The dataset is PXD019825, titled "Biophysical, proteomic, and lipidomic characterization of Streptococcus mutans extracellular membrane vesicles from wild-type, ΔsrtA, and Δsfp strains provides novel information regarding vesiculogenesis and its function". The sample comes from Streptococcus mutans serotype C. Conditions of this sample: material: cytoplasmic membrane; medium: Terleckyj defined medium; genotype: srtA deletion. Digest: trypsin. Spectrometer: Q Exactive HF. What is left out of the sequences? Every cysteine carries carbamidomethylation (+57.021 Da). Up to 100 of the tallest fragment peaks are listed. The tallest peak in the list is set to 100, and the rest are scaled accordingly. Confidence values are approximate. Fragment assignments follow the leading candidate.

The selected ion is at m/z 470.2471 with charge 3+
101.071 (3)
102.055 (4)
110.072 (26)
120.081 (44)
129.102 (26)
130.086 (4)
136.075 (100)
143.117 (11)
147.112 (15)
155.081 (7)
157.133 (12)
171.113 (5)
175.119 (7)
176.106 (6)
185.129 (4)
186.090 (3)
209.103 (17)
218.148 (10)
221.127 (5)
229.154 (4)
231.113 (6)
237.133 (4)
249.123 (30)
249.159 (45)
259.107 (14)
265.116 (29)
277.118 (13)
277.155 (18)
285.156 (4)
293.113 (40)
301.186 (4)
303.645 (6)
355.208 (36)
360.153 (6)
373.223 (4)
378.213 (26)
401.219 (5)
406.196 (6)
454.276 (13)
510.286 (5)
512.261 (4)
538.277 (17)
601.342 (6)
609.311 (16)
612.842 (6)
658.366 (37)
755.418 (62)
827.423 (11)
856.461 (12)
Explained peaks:
| m/z | ion |
|---|---|
| 147.112 | y1 |
| 218.148 | y2 |
| 355.208 | y3 |
| 454.276 | y4 |
| 601.342 | y5 |
| 658.366 | y6 |
| 755.418 | y7 |
| 378.213 | y7(2+) |
| 856.461 | y8 |
| 277.155 | b2 |
| 406.196 | b3 |
| 129.102 | y1-H2O |
| 130.086 | y1-NH3 |
| 249.159 | a2 |
| 155.081 | internal PG |
| 209.103 | internal HA |
| 221.127 | internal FT-CO |
| 231.113 | internal FT-H2O |
| 237.133 | internal VH |
| 249.123 | internal FT |
| 259.107 | internal EF-H2O |
| 265.116 | internal YE-CO |
| 277.118 | internal EF |
| 293.113 | internal YE |
| 401.219 | internal PGFV |
| 538.277 | internal PGFVH |
| 609.311 | internal PGFVHA |
| 102.055 | imm. E |
| 110.072 | imm. H |
| 120.081 | imm. F |
| 136.075 | imm. Y |
ID: IYEFTPGFVHAK (very strong)
Chemical formula: C69H97N15O17
Theoretical neutral mass: 1407.7187 Da
Mass error: +0.6 ppm
Organism: Streptococcus mutans
Measured neutral mass: 1407.719 Da